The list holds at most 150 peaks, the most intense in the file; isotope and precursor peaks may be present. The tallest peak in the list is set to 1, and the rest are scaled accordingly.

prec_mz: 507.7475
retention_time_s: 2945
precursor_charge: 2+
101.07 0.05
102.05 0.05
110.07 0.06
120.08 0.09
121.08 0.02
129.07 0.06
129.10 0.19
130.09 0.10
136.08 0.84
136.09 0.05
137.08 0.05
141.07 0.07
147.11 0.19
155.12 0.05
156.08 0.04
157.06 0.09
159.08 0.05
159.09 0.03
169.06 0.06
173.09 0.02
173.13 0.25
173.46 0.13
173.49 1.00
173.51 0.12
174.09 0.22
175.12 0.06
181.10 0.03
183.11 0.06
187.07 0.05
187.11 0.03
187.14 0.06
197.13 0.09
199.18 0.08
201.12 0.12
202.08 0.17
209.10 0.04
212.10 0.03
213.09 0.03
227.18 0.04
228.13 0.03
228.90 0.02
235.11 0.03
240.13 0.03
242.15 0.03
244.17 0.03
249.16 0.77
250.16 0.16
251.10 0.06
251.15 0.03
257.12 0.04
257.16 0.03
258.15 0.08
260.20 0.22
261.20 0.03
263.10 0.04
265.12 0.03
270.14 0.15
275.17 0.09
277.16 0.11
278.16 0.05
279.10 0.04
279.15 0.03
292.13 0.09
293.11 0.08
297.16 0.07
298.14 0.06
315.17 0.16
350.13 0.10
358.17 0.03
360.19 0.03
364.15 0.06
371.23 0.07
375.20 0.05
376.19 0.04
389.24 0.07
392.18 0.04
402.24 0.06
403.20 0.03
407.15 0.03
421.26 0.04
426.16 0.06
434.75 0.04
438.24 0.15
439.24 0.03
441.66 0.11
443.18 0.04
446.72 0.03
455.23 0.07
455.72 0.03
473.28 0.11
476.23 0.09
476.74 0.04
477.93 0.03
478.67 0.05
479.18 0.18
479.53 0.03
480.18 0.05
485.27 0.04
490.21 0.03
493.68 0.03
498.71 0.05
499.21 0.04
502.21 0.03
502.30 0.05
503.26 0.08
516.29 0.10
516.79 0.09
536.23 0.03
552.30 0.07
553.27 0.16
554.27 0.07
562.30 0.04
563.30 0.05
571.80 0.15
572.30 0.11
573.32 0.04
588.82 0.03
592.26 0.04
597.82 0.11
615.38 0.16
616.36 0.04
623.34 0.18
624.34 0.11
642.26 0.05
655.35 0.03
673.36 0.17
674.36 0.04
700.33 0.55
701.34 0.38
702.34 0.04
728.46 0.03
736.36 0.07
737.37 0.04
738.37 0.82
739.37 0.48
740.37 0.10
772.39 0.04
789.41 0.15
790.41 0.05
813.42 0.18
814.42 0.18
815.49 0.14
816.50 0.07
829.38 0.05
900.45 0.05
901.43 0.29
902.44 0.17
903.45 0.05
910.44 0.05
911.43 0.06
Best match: NSLFDYQK
Match confidence: 99%
Monoisotopic mass: 1013.4818 Da | Order taken from the database: none
Peaks accounted for: y1 at 147.11, y2 at 275.17, y3 at 438.24, y4 at 553.27, y5 at 700.33, y6 at 813.42, y7 at 900.45, b2 at 202.08, b3 at 315.17, y1-H2O at 129.10, y1-NH3 at 130.09, y2-H2O at 257.16, y2-NH3 at 258.15, y4-NH3 at 536.23, b3-H2O at 297.16, b3-NH3 at 298.14, a2 at 174.09, int. LFD at 376.19, int. FDY at 426.16, immonium Q at 101.07, immonium F at 120.08, immonium Y at 136.08, immonium F M+1 at 121.08, immonium Y M+1 at 137.08, y3 M+1 at 439.24, y4 M+1 at 554.27, y5 M+1 at 701.34, y5 M+2 at 702.34, y6 M+1 at 814.42
Probably co-isolated: LYDAYELK (2+), giving y2 at 260.20, b2 at 277.16, y3 at 389.24, b3 at 392.18, y4 at 552.30, y5 at 623.34, y6 at 738.37, y7 at 901.43

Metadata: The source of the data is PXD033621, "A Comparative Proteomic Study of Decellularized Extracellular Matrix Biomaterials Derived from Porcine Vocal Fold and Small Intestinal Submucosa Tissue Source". The sample under study is from Sus scrofa. The sample: material: vocal fold; treatment: native (not decellularized). The digestion used trypsin. Instrument = Orbitrap Fusion.